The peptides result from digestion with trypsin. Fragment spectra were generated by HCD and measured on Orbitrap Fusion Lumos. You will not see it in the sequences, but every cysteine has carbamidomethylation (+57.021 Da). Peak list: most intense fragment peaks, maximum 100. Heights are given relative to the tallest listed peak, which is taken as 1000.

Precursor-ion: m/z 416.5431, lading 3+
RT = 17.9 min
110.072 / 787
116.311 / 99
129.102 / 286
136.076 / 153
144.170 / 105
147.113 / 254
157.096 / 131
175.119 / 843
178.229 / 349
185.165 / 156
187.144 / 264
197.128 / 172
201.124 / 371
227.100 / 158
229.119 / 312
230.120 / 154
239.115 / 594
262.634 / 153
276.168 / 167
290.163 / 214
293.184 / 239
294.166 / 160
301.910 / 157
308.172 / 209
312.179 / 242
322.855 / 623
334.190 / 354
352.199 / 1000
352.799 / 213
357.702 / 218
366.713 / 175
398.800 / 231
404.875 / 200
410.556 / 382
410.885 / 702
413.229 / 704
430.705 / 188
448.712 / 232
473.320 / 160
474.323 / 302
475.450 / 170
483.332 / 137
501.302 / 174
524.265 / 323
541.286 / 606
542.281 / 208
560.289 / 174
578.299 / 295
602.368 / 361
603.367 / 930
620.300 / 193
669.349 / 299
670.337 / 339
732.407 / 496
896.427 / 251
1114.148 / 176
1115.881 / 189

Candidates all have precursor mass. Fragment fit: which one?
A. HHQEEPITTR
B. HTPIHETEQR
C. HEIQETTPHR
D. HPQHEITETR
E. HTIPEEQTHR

Option E. The b and y ions that match come to 2 for A, 2 for B, 2 for C, 2 for D and 10 for E.

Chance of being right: 99%
Annotated peaks: [(352.199, "b3"), (175.119, "y1"), (110.072, "immonium H"), (413.229, "y3"), (541.286, "y4"), (239.115, "b2"), (334.190, "b3-H2O"), (670.337, "y5"), (524.265, "y4-NH3"), (578.299, "b5"), (896.427, "y7"), (312.179, "y2"), (448.712, "y7^2"), (560.289, "b5-H2O"), (262.634, "y4-NH3^2")]